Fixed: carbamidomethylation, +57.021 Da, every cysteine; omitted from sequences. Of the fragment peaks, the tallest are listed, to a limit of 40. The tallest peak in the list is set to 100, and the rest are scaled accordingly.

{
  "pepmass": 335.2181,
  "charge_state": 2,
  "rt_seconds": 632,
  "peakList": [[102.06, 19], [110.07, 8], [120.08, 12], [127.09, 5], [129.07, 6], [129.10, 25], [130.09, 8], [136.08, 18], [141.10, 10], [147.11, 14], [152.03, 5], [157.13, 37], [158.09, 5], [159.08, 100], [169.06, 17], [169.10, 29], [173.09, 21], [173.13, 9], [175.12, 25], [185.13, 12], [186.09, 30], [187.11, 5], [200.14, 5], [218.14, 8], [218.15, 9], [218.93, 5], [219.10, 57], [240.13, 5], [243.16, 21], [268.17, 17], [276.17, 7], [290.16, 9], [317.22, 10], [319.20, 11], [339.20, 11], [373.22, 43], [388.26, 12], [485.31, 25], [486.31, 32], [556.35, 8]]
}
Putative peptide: IAPAVAK (prob. 98%)
Modifications: none
Formula: C31H56N8O8
Monoisotopic mass: 668.4221 Da
Precursor mass error: -0.7 ppm
Backbone bonds with an ion: 6 of 6
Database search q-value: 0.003
Fragment assignments:
129.10  y1-H2O
130.09  y1-NH3
147.11  y1
157.13  a2
185.13  b2
200.14  y2-H2O
218.15  y2
240.13  internal APA
243.16  y5^2
268.17  internal PAV
317.22  y3
339.20  internal APAV
388.26  y4
485.31  y5
556.35  y6

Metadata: Proteolytic enzyme: trypsin. The mass spectrometer was Q Exactive.